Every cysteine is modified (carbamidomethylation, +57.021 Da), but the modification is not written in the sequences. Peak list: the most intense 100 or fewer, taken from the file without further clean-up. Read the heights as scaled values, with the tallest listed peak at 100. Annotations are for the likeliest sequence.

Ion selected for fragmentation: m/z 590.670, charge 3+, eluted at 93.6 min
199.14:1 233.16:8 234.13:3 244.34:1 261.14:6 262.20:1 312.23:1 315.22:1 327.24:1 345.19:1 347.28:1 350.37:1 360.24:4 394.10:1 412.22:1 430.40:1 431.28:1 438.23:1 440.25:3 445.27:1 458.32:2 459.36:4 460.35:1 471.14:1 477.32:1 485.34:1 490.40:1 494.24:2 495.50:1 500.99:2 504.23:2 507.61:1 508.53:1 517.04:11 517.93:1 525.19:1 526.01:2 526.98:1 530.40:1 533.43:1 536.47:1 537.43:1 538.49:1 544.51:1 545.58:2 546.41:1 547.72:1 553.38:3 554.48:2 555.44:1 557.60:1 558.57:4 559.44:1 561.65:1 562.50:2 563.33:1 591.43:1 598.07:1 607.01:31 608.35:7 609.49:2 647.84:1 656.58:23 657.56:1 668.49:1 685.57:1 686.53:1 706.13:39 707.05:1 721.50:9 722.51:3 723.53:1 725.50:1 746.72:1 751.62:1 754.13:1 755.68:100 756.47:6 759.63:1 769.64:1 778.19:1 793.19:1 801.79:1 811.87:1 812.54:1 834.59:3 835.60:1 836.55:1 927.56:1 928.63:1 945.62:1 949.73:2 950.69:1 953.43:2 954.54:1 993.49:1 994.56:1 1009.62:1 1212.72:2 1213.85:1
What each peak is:
755.68	y14^2+
706.13	y13^2+
607.01	y11^2+
656.58	y12^2+
233.16	a2
261.14	b2
360.24	b3
500.99	y9^2+
Potential peptides:
1. FIVVVPDFQHSLAIGK	high
Mods: none; Formula: C85H132N20O21; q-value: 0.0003; Order not fixed by the main ion series: F1-I2, P6-D7, F8-K16

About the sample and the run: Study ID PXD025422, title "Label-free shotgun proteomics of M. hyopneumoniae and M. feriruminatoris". Species listed for the study: Mesomycoplasma hyopneumoniae 232 and Mycoplasma feriruminatoris. Conditions of this sample: strain: 232; material: cells; medium: Hayflick medium without glucose with 0.5% sodium pyruvate; time: 48 h growth. Digestion of the proteins employed trypsin. The mass spectrometer used was LTQ Orbitrap Velos, with CID as the fragmentation method. The fragment scans are low resolution (about ±0.5 m/z).